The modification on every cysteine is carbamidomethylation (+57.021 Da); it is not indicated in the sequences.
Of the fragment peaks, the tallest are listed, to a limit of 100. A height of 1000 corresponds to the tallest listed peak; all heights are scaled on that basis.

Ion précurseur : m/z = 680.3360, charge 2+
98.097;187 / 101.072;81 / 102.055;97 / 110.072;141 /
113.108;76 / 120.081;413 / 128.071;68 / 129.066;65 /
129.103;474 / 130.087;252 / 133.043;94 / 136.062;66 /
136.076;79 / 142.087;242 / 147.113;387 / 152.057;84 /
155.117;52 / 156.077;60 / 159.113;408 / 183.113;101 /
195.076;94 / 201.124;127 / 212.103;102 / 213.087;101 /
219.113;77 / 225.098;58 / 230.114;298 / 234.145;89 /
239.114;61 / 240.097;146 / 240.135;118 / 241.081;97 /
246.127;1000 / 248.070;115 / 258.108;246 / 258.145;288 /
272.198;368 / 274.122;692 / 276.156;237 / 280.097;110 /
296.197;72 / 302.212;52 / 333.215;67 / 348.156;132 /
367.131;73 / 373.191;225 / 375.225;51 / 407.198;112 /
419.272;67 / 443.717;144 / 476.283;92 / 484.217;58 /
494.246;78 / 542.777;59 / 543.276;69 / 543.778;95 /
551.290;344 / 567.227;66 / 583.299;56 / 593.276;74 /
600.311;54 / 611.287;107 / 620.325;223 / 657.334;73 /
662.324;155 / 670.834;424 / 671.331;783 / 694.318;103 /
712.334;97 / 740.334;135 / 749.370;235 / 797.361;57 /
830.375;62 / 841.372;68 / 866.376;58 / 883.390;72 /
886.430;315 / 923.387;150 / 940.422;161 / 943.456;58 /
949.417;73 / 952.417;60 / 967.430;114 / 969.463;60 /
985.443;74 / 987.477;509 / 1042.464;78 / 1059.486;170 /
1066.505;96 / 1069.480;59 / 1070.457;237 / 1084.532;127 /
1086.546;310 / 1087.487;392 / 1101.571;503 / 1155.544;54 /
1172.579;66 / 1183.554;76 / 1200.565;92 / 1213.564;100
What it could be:
#1 CLVTHEGSTVEK, probability 99%
PTMs: only the fixed ones; Chemical formula: C56H94N16O21S; Calculated monoisotopic mass: 1358.6500 Da; Precursor error: +5.5 ppm; Cleavages seen: 9 of 11; Observed mass: 1358.657 Da
Fragment assignments:
y1: 147.113
y2: 276.156
y3: 375.225
y6: 620.325
y7: 749.370
y8: 886.430
y8++: 443.717
y9: 987.477
y9++: 494.246
y10: 1086.546
y10++: 543.778
b2: 274.122
b3: 373.191
b6: 740.334
b7: 797.361
b9: 985.443
b11: 1213.564
y1-H2O: 129.103
y1-NH3: 130.087
y2-H2O: 258.145
y9-H2O: 969.463
b8-H2O: 866.376
b9-H2O: 967.430
b9-H2O++: 484.217
b10-H2O: 1066.505
a1: 133.043
a2: 246.127
prec-H2O++: 671.331
internal-VT-H2O: 183.113
internal-VT: 201.124
internal-TH: 239.114
Imm-E: 102.055
Imm-H: 110.072

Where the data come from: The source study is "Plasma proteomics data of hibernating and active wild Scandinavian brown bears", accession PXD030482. The sample derives from Ursus arctos arctos. Sample details: material: blood plasma (EDTA); extract: 50K MWCO filter permeate. Protein digestion was performed with trypsin. These are HCD spectra acquired on Q Exactive HF.